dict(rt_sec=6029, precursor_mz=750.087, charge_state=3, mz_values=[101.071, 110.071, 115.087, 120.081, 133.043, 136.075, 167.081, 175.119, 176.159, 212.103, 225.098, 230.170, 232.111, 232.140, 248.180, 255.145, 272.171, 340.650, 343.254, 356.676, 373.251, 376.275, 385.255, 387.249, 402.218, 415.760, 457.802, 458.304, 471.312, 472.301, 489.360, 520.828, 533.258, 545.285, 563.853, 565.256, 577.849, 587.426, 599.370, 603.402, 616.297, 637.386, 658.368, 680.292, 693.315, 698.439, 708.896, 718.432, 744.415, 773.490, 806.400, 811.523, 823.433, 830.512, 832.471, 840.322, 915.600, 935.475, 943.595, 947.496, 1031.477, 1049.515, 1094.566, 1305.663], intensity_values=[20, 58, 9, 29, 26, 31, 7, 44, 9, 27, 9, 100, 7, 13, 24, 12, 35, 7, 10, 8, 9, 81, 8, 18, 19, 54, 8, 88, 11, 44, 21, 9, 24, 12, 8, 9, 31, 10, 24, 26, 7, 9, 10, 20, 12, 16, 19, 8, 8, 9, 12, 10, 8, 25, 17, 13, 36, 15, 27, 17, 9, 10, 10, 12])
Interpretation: [+229.1629]-K[+229.1629]GEGLPNFDNN[+0.9840]NIK[+229.1629]
Est. probability: 0.95
PTMs: a TMT 6/10/11-plex tag on the N-terminus, a TMT 6/10/11-plex tag on K1, deamidation on N11 and a TMT 6/10/11-plex tag on K14
Elemental formula: C91[13C]12H165N22[15N]3O30
Matched intensity: 46%
Cleavages seen: 12 of 13
Observed mass: 2247.239 Da
Annotation: 120.081 = F immonium | 230.170 = whole tag | 376.275 = y1 | 387.249 = b3++ | 415.760 = b4++ | 472.301 = b5++ | 489.360 = y2 | 520.828 = b6++ | 577.849 = b7++ | 587.426 = b1 | 603.402 = y3 | 708.896 = b9++ | 718.432 = y4 | 744.415 = precursor-NH3+++ | 773.490 = b3 | 823.433 = b11++ | 830.512 = b4 | 832.471 = y5 | 915.600 = a5 | 943.595 = b5 | 947.496 = y6 | 1094.566 = y7 | 1305.663 = y9

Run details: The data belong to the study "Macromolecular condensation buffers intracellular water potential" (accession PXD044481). The origin of the sample is Mus musculus. Recorded for this sample: material: primary lung fibroblasts; tmt channels: control, hypoosmotic, hyperosmotic, low temperature, high temperature (duplicates) mixed in one run. The enzyme used for digestion was trypsin. Instrument = Q Exactive; fragmentation = HCD.